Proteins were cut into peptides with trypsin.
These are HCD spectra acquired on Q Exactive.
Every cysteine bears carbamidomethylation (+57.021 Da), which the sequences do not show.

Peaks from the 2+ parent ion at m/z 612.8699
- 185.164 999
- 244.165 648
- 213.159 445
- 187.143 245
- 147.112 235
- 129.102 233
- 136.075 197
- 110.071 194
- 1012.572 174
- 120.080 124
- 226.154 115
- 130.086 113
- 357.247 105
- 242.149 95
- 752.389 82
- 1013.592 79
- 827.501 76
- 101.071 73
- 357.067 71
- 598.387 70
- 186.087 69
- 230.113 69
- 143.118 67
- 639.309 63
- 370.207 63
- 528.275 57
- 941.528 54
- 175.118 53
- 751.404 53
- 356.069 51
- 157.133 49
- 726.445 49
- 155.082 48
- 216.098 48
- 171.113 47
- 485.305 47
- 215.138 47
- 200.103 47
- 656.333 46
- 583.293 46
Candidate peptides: {"LVANTQLQIPK": "near certain"}
Modifications: none | Elemental formula: C55H97N15O16 | Theoretical neutral mass: 1223.7238 Da | Matched intensity: 71% | Observed mass: 1223.725 Da | Order not shown by the fragments: L1-V2
Labelled peaks:
immonium Q: 101.071
y(1)-18: 129.102
y(1)-17: 130.086
internal VA-28: 143.118
y(1): 147.112
internal VA: 171.113
a(2): 185.164
internal AN: 186.087
b(2): 213.159
internal NT: 216.098
y(2)-18: 226.154
internal TQ: 230.113
internal QL: 242.149
y(2): 244.165
y(3): 357.247
internal QLQ: 370.207
y(4): 485.305
y(5): 598.387
y(6): 726.445
y(7): 827.501
y(8): 941.528
y(9): 1012.572